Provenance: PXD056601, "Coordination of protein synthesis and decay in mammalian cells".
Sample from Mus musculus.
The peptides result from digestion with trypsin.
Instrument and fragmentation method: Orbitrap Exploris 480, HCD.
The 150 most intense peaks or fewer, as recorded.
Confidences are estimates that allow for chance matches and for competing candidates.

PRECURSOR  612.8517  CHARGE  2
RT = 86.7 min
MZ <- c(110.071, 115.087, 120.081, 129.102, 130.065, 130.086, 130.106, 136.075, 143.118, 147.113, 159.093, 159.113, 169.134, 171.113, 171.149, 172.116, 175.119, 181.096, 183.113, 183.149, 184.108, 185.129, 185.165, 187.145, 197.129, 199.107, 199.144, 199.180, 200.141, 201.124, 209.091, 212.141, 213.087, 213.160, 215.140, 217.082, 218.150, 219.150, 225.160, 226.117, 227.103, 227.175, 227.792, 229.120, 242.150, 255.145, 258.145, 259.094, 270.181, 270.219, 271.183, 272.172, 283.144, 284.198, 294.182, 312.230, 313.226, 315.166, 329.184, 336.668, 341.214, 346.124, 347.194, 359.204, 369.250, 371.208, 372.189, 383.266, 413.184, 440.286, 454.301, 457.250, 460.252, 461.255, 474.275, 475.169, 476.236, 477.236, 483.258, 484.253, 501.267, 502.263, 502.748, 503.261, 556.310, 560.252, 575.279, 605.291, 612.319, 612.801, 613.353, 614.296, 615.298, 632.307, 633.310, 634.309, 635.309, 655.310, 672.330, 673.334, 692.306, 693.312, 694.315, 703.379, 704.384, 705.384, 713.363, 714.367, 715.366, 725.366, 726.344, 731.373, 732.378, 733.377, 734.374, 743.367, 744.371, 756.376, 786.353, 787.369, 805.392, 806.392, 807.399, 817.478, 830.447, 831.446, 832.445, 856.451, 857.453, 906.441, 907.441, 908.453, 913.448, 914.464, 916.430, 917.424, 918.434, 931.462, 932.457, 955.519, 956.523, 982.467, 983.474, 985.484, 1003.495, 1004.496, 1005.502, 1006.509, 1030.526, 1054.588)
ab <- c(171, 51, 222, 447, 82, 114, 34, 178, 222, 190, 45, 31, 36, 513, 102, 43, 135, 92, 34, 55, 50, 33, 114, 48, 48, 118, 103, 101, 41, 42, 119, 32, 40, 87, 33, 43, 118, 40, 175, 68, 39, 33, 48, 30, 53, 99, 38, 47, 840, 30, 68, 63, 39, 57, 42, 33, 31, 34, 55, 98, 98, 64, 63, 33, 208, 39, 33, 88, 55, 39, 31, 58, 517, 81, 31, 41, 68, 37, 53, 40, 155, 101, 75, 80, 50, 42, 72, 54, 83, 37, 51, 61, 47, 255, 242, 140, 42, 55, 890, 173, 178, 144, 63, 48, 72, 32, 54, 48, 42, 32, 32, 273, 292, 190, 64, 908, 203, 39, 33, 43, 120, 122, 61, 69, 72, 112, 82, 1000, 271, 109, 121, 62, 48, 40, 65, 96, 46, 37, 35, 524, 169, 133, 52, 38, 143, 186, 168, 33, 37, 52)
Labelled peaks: 175.119 y1 +R; 272.172 y2 +P; 359.204 y3 +S; 460.252 y4 +T; 575.279 y5 +D; 672.330 y6 +P; 336.668 y6^2; 743.367 y7 +A; 372.189 y7^2; 856.451 y8 +I; 955.519 y9 +V; 1054.588 y10 +V; 171.113 b2 +GL; 270.181 b3 +V; 369.250 b4 +V; 255.145 y2-NH3; 655.310 y6-NH3; 726.344 y7-NH3; 143.118 a2; 171.149 internal-VV-CO; 185.129 internal-IA; 185.165 internal-LV-CO; 199.144 internal-VV; 213.087 internal-PD; 213.160 internal-LV; 217.082 internal-DT; 284.198 internal-VIA; 312.230 internal-LVV; 383.266 internal-VVIA; 172.116 b2 iso1; 271.183 b3 iso1; 461.255 y4 iso1; 673.334 y6 iso1; 744.371 y7 iso1; 857.453 y8 iso1; 956.523 y9 iso1
Sequences that fit:
* GLVVIAPDTSPR (secure)
Mods: none
Molecular formula: C54H93N15O17
Theoretical neutral mass: 1223.6874 Da
Precursor mass error: +1.2 ppm
Bonds covered: 10 of 11
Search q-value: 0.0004
Protein match: S-formylglutathione hydrolase (Esd, Q9R0P3)
Organism: Mus musculus
Residues the ladder does not order: G1-L2